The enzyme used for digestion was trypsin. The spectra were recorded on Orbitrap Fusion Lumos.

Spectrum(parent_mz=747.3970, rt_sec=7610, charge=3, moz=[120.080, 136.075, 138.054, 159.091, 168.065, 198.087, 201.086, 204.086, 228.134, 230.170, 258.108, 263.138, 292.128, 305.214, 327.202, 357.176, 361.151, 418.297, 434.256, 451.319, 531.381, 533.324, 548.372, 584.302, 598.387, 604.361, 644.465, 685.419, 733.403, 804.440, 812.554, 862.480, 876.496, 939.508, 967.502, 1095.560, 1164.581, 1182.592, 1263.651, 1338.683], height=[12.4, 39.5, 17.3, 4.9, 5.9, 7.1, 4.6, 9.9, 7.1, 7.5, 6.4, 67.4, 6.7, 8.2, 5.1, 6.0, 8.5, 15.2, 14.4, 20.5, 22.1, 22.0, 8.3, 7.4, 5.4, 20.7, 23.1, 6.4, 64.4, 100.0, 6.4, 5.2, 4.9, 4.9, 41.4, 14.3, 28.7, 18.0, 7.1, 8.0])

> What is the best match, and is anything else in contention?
{"[TMTpro]-EVAEAYQSVGAELNVLPF": "very strong, 99%"}

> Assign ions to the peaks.
120.080 = F immonium, 136.075 = Y immonium, 201.086 = int. AE, 228.134 = int. LN, 258.108 = int. GAE, 263.138 = y2, 292.128 = int. YQ, 305.214 = cleaved tag, 327.202 = int. LNV, 357.176 = int. ELN, 434.256 = b1, 533.324 = b2, 604.361 = b3, 733.403 = b4, 804.440 = b5, 939.508 = a6, 967.502 = b6, 1095.560 = b7, 1164.581 = b8-H2O, 1182.592 = b8, 1263.651 = b9-H2O, 1338.683 = b10